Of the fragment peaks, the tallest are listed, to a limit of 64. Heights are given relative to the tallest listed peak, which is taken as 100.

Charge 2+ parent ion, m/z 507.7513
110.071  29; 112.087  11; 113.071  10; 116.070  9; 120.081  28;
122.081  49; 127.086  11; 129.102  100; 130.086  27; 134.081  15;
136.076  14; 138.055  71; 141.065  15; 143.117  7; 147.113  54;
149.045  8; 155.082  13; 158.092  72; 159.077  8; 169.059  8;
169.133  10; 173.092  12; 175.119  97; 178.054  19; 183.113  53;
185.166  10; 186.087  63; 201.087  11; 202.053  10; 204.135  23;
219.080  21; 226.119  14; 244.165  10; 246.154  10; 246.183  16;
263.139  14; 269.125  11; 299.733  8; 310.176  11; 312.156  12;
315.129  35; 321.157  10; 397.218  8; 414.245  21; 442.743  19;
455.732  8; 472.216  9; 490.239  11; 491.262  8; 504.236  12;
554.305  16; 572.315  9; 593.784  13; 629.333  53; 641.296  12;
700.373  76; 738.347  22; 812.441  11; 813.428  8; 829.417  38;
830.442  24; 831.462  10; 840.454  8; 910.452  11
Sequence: NAEAGGTPAAR - high
Mods: none; Calculated mass: 1013.4890 Da; Bonds covered: 7 of 10; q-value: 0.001; Stretches of unproven order: N1-A2, G6-T7, P8-A9
Interpreted peaks: y1 (175.119) | y8 (700.373) | a2 (158.092) | b2 (186.087) | y7 (629.333) | y9 (829.417) | b3 (315.129) | y4 (414.245) | y6-H2O (554.305) | imm R-NH3 (112.087) | y2 (246.154) | y6 (572.315) | y4-NH3 (397.218) | b2-NH3 (169.059)

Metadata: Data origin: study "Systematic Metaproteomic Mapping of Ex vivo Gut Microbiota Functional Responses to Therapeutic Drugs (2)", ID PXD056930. Experimental condition: organism: human gut metagenome; material: feces (ex vivo cultured gut microbiota). Proteins were cut into peptides with trypsin. Instrument: Orbitrap Exploris 480, HCD.